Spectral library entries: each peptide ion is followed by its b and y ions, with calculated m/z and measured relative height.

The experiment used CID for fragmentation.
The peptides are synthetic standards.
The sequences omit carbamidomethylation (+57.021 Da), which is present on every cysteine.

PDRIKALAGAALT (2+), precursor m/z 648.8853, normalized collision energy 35
369.188/3 (b_3)
397.748/2 (b_7^2)
432.245/1 (y_5)
433.266/4 (b_8^2)
461.777/4 (b_9^2)
482.272/5 (b_4)
497.296/15 (b_10^2)
503.282/3 (y_6)
532.814/42 (b_11^2)
542.846/9 (y_11^2)
589.356/100 (b_12^2)
610.367/9 (b_5)
616.366/2 (y_7)
681.404/7 (b_6)
794.488/19 (b_7)
865.525/17 (b_8)
922.547/4 (b_9)
993.584/6 (b_10)
1064.621/4 (b_11)

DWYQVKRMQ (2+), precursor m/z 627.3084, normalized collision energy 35
278.117/2 (y_2)
302.114/12 (b_2)
395.224/1 (y_6^2)
410.703/1 (b_6^2)
434.218/16 (y_3)
465.177/5 (b_3)
476.755/27 (y_7^2)
488.754/4 (b_7^2)
554.274/27 (b_8^2)
562.313/28 (y_4)
569.795/100 (y_8^2)
593.235/8 (b_4)
661.381/14 (y_5)
692.304/6 (b_5)
789.440/13 (y_6)
820.399/1 (b_6)
952.503/6 (y_7)
976.500/4 (b_7)
1107.540/13 (b_8)

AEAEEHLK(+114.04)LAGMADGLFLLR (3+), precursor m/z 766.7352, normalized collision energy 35
272.124/6 (b_3)
274.681/2 (y_4^2)
288.203/15 (y_2)
331.223/2 (y_5^2)
359.734/3 (y_6^2)
401.287/20 (y_3)
417.248/4 (y_7^2)
452.766/3 (y_8^2)
511.749/15 (b_8^2)
518.286/5 (y_9^2)
530.209/10 (b_5)
546.797/10 (y_10^2)
548.355/55 (y_4)
568.291/21 (b_9^2)
582.316/10 (y_11^2)
603.809/56 (b_10^2)
632.320/32 (b_11^2)
638.858/22 (y_12^2)
661.440/30 (y_5)
667.268/13 (b_6)
697.840/100 (b_12^2)
718.461/69 (y_6)
733.359/73 (b_13^2)
759.927/4 (y_13^2)
780.352/21 (b_7)
790.872/46 (b_14^2)
816.469/12 (y_14^2)
819.383/22 (b_15^2)
833.488/98 (y_7)
875.925/65 (b_16^2)
884.998/9 (y_15^2)
904.525/94 (y_8)
949.459/32 (b_17^2)
1006.001/16 (b_18^2)
1014.041/10 (y_17^2)
1022.490/24 (b_8)
1035.566/33 (y_9)
1049.559/38 (y_18^2)
1062.543/14 (b_19^2)
1092.587/66 (y_10)
1114.081/3 (y_19^2)
1135.574/17 (b_9)
1163.624/22 (y_11)
1206.611/7 (b_10)
1263.633/3 (b_11)
1276.708/6 (y_12)

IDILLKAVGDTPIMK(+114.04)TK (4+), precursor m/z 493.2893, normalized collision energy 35
229.118/12 (b_2)
245.653/1 (y_3^2)
248.160/12 (y_2)
311.173/16 (y_4^2)
342.202/8 (b_3)
348.736/2 (b_6^2)
367.715/1 (y_5^2)
368.862/3 (y_9^3)
384.255/2 (b_7^2)
401.885/1 (y_10^3)
416.241/44 (y_6^2)
425.564/5 (y_11^3)
433.789/3 (b_8^2)
455.286/12 (b_4)
462.300/6 (b_9^2)
466.765/20 (y_7^2)
468.262/24 (y_12^3)
505.957/5 (y_13^3)
519.813/6 (b_10^2)
524.279/4 (y_8^2)
543.652/16 (y_14^3)
552.790/9 (y_9^2)
568.370/10 (b_5)
570.337/100 (b_11^2)
574.999/15 (b_15^3)
581.346/61 (y_15^3)
602.324/8 (y_10^2)
608.682/3 (b_16^3)
618.864/20 (b_12^2)
619.689/52 (y_16^3)
621.339/85 (y_4)
637.842/13 (y_11^2)
675.406/10 (b_13^2)
696.465/2 (b_6)
701.890/15 (y_12^2)
734.423/10 (y_5)
740.926/2 (b_14^2)
758.432/6 (y_13^2)
767.503/3 (b_7)
814.974/5 (y_14^2)
831.476/6 (y_6)
866.571/5 (b_8)
871.516/1 (y_15^2)
912.519/1 (b_16^2)
1038.619/2 (b_10)
1139.667/2 (b_11)

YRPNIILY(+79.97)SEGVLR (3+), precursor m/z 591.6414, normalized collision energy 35
175.119/4 (y_1)
288.203/20 (y_2)
320.172/3 (b_2)
322.679/3 (b_5^2)
330.687/4 (y_6^2)
379.221/27 (b_6^2)
387.271/10 (y_3)
417.224/1 (b_3)
435.763/30 (b_7^2)
444.293/71 (y_4)
452.202/6 (y_7^2)
508.744/100 (y_8^2)
531.267/6 (b_4)
557.278/59 (b_8^2)
565.286/30 (y_9^2)
573.336/48 (y_5)
600.794/4 (b_9^2)
621.828/1 (y_10^2)
644.352/41 (b_5)
660.367/22 (y_6)
665.316/30 (b_10^2)
693.826/23 (b_11^2)
727.376/6 (y_12^2)
743.361/30 (b_12^2)
757.436/64 (b_6)
799.903/36 (b_13^2)
805.427/1 (y_13^2)
870.520/13 (b_7)
903.397/41 (y_7)
1016.481/26 (y_8)
1113.549/4 (b_8)

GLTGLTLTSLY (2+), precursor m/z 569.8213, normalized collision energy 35
182.081/7 (y_1)
295.165/3 (y_2)
329.182/2 (b_4)
382.197/6 (y_3)
442.266/66 (b_5)
483.245/13 (y_4)
543.314/9 (b_6)
596.329/11 (y_5)
656.398/13 (b_7)
697.377/100 (y_6)
757.445/10 (b_8)
844.477/1 (b_9)
867.482/1 (y_8)
957.562/13 (b_10)

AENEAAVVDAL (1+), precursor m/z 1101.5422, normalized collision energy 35
315.130/5 (b_3)
417.234/3 (y_4)
444.173/3 (b_4)
516.303/12 (y_5)
586.247/14 (b_6)
587.340/7 (y_6)
658.377/5 (y_7)
685.315/35 (b_7)
784.384/59 (b_8)
787.420/2 (y_8)
899.411/53 (b_9)
901.463/2 (y_9)
970.448/100 (b_10)
1030.505/36 (y_10)

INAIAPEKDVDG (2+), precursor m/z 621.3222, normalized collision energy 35
191.066/4 (y_2)
228.134/12 (b_2)
299.171/33 (b_3)
405.162/2 (y_4)
412.255/17 (b_4)
472.240/1 (y_9^2)
476.759/6 (b_9^2)
483.293/40 (b_5)
507.759/4 (y_10^2)
526.293/17 (b_10^2)
533.257/5 (y_5)
564.780/2 (y_11^2)
580.345/5 (b_6)
583.806/90 (b_11^2)
662.299/2 (y_6)
709.388/2 (b_7)
759.352/100 (y_7)
830.389/80 (y_8)
837.483/9 (b_8)
943.473/16 (y_9)
952.510/7 (b_9)
1014.510/14 (y_10)
1051.578/33 (b_10)